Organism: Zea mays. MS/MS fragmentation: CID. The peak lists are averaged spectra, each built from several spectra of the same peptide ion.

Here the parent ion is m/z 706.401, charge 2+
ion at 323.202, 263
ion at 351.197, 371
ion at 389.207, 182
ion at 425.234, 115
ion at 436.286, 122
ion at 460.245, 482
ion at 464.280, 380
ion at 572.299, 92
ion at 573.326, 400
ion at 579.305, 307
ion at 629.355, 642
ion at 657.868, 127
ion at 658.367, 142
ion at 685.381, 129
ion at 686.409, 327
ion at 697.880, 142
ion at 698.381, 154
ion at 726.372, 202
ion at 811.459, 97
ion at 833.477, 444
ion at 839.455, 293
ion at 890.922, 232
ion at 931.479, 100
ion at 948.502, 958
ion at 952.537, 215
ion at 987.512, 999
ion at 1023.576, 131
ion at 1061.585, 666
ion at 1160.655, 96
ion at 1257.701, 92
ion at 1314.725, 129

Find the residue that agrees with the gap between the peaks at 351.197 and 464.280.
Gap of 113.083 observed, consistent with residue mass 113.084 for leucine or isoleucine (L/I).

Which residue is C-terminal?
Residue: lysine (K).

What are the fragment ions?
389.207 -> y3, 460.245 -> y4, 573.326 -> y5, 686.409 -> y6, 833.477 -> y7, 948.502 -> y8, 1061.585 -> y9, 1160.655 -> y10, 1257.701 -> y11, 629.355 -> y11 2+, 1314.725 -> y12, 657.868 -> y12 2+, 351.197 -> b4, 464.280 -> b5, 579.305 -> b6, 726.372 -> b7, 839.455 -> b8, 952.537 -> b9, 1023.576 -> b10, 931.479 -> y8-NH3, 323.202 -> a4, 436.286 -> a5, 698.381 -> a7, 811.459 -> a8, 697.880 -> precursor-NH3 2+, 425.234 -> internal PVID, 572.299 -> internal PVIDF, 685.381 -> internal PVIDFL, 658.367 -> y12 2+ M+1

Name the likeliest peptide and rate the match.
PGPVIDFLIANQK - very strong

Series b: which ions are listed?
b4, b5, b6, b7, b8, b9 and b10.

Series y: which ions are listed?
y3, y4, y5, y6, y7, y8, y9, y10, y11 and y12.